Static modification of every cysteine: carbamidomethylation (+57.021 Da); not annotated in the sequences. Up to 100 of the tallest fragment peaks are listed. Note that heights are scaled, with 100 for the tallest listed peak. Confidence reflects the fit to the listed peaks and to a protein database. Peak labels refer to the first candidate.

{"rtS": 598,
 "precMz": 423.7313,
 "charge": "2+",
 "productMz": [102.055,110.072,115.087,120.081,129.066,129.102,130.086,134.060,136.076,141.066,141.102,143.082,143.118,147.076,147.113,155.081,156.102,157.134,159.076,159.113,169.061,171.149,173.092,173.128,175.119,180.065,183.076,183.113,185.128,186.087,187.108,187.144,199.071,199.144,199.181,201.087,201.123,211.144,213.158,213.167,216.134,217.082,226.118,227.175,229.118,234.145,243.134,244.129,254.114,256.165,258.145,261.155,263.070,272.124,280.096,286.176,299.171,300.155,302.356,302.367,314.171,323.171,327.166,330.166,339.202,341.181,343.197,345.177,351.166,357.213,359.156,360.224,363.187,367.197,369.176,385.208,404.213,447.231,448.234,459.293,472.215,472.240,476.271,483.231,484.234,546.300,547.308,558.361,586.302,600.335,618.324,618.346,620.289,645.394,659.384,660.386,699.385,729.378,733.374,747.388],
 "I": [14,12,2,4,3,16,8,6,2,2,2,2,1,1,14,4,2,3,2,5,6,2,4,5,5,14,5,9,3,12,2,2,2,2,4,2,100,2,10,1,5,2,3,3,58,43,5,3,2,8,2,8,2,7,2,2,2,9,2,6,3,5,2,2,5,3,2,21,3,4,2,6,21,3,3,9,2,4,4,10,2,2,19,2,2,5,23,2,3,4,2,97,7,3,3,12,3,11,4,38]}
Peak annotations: 147.113 = y1; 234.145 = y2; 363.187 = y3; 476.271 = y4; 547.308 = y5; 618.346 = y6; 747.388 = y7; 229.118 = b2; 300.155 = b3; 129.102 = y1-H2O; 130.086 = y1-NH3; 216.134 = y2-H2O; 345.177 = y3-H2O; 600.335 = y6-H2O; 729.378 = y7-H2O; 201.123 = a2; 115.087 = int AA-CO; 143.082 = int AA; 157.134 = int AI-CO; 173.092 = int EA-CO; 183.076 = int EA-H2O; 185.128 = int AI; 199.071 = int ES-H2O; 201.087 = int EA; 217.082 = int ES; 243.134 = int IE; 254.114 = int EAA-H2O; 256.165 = int AAI; 272.124 = int EAA; 314.171 = int AIE; 330.166 = int IES; 385.208 = int EAAI; 102.055 = imm(E)
Candidate: VEAAIESK 0.99
Calculated monoisotopic mass: 845.4494 Da
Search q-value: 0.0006
From protein: Small ribosomal subunit protein uS19 (rpsS, Q5X855)
Protein positions: 19-26
Protein's organism: Legionella pneumophila
Observed mass: 845.448 Da

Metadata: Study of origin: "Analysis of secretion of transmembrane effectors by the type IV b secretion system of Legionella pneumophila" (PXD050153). This one is from Legionella pneumophila. The digest was prepared with trypsin. Fragmentation by HCD; spectra measured on Q Exactive.